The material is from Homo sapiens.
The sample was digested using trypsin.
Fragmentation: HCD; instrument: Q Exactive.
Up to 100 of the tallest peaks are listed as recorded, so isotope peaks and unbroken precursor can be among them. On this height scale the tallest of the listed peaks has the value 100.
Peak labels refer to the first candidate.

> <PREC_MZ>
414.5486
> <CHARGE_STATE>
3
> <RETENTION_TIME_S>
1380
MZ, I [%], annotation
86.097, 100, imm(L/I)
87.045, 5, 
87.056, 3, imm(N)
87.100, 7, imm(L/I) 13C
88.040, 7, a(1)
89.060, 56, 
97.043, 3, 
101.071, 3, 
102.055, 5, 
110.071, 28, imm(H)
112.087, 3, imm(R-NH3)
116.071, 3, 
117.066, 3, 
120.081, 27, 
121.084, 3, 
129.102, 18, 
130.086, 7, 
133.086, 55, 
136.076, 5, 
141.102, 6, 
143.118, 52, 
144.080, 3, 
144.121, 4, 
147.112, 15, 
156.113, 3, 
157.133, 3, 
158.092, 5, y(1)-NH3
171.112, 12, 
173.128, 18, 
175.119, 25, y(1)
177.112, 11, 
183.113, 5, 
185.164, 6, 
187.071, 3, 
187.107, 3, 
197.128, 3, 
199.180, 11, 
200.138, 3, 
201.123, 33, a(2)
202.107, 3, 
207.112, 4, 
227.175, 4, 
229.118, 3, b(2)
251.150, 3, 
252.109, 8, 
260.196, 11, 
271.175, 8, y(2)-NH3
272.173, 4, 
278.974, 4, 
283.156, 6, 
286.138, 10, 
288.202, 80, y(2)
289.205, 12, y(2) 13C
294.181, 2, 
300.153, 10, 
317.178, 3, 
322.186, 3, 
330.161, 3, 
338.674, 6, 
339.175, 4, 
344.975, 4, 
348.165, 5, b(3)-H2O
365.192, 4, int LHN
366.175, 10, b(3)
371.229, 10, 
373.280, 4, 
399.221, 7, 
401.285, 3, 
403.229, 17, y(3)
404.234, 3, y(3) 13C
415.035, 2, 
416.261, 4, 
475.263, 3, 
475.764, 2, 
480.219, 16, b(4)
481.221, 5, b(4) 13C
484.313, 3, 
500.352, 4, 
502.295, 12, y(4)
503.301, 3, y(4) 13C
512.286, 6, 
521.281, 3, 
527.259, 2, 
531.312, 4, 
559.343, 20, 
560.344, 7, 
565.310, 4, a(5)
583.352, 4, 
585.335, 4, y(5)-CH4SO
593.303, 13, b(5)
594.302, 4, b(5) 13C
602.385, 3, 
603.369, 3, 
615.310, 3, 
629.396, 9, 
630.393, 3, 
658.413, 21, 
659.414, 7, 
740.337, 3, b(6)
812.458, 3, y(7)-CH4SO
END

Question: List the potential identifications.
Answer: {"DLHNLM(ox)VDLR": "almost certain, 99%"}

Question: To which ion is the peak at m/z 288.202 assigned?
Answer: m/z 288.202 represents y(2), namely the last 2 residues (LR), charge 1+.

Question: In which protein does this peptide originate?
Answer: Mitochondrial potassium channel (CCDC51, Q96ER9), residues 261 to 270.

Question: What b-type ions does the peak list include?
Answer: b2, b3, b4, b5 and b6.